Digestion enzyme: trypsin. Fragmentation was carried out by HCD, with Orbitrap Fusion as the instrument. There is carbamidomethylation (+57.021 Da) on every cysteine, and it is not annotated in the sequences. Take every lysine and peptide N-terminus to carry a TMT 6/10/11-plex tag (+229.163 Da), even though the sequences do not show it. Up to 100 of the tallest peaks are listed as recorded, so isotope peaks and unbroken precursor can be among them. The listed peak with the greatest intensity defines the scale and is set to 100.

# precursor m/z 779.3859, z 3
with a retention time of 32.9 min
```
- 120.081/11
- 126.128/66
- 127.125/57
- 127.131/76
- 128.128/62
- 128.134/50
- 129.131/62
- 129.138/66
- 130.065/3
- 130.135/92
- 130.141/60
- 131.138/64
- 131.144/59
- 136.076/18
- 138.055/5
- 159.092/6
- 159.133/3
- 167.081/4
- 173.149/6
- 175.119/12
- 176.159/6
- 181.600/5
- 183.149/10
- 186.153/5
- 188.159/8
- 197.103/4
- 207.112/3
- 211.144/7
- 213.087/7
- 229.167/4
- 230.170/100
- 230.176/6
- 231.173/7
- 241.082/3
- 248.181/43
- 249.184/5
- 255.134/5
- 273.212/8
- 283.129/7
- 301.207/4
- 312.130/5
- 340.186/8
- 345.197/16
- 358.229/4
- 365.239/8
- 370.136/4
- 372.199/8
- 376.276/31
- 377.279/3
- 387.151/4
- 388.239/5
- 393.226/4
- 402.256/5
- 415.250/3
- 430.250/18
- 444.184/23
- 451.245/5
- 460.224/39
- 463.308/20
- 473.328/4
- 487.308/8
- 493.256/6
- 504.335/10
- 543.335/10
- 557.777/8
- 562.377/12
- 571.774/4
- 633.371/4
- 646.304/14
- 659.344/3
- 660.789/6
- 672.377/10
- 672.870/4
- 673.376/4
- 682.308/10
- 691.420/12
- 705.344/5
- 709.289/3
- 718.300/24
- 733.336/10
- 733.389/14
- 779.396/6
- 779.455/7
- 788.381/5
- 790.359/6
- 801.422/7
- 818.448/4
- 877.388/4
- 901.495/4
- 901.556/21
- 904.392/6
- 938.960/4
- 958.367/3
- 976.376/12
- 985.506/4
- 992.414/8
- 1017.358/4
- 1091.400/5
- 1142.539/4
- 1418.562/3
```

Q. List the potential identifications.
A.
1. DDWSGSDGRDDPIEVSK (confidence 99%)

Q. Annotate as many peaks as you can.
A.
tag reporter	126.13
tag reporter	127.13
tag reporter	127.13
tag reporter	128.13
tag reporter	128.13
tag reporter	129.13
tag reporter	129.14
tag reporter	130.14
tag reporter	130.14
tag reporter	131.14
tag reporter	131.14
imm(W)	159.09
whole tag	230.17
whole tag+i	231.17
int PIE	340.19
b1	345.20
y1	376.28
y1+i	377.28
int DGRD	444.18
b2	460.22
y2	463.31
y3	562.38
b3	646.30
b10²⁺	660.79
y10²⁺	672.87
y10²⁺+i	673.38
y4	691.42
a4	705.34
b11-H2O²⁺	709.29
b11²⁺	718.30
b4	733.34
b5	790.36
b6	877.39
y6	901.56
y15²⁺	938.96
b7	992.41
b11-NH3	1418.56

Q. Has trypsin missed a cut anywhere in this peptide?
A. n = 1; after R9.

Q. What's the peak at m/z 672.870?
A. The signal at m/z 672.870 corresponds to y10²⁺, namely the last 10 residues (GRDDPIEVSK), charge 2+.

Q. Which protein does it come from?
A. Nuclear pore complex protein Nup133 (Nup133, D3Z8B2), residues 1079 to 1095.